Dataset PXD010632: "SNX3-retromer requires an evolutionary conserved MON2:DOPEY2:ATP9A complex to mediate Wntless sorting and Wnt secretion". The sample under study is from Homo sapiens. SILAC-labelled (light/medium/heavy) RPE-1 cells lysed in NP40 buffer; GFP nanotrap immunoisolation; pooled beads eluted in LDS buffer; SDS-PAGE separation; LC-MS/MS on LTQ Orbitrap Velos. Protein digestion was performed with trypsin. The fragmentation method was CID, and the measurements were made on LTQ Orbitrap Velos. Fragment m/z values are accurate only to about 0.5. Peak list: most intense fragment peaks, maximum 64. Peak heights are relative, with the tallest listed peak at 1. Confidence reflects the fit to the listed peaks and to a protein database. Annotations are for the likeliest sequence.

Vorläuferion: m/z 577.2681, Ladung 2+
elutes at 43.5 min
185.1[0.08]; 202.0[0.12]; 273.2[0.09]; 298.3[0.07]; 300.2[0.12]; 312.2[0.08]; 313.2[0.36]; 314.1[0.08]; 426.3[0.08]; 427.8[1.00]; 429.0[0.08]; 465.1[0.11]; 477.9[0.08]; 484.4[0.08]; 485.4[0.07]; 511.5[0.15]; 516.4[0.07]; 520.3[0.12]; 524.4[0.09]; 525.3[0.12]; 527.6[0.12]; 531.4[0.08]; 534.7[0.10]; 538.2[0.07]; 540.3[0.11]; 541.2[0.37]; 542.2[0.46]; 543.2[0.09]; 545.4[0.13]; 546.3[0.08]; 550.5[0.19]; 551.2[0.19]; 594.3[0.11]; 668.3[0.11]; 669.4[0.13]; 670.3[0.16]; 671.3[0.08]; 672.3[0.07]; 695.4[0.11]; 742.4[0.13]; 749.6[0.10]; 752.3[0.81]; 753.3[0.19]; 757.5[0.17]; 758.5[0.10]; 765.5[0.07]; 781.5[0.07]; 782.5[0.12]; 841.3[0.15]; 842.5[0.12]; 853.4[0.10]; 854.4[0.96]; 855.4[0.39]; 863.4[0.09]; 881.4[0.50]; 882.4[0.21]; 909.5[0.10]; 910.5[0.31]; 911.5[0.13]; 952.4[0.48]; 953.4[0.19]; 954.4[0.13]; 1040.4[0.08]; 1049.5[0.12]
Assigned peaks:
m/z 752.3: y6
m/z 881.4: y7
m/z 952.4: y8
m/z 542.2: b6-H2O
m/z 882.4: y7+i
m/z 953.4: y8+i
m/z 753.3: y6+i
m/z 520.3: y9^2
m/z 202.0: b2
m/z 465.1: y3
m/z 695.4: y5
m/z 594.3: y4
m/z 273.2: b3
m/z 863.4: y7-H2O
m/z 185.1: b2-NH3
Rank 1: NSAEGTEYFK[+8.0142] (0.99)
Mods: a heavy SILAC label on K10
Monoisotopic mass: 1152.5179 Da
Intensity explained: 32%
Bond coverage: 7 of 9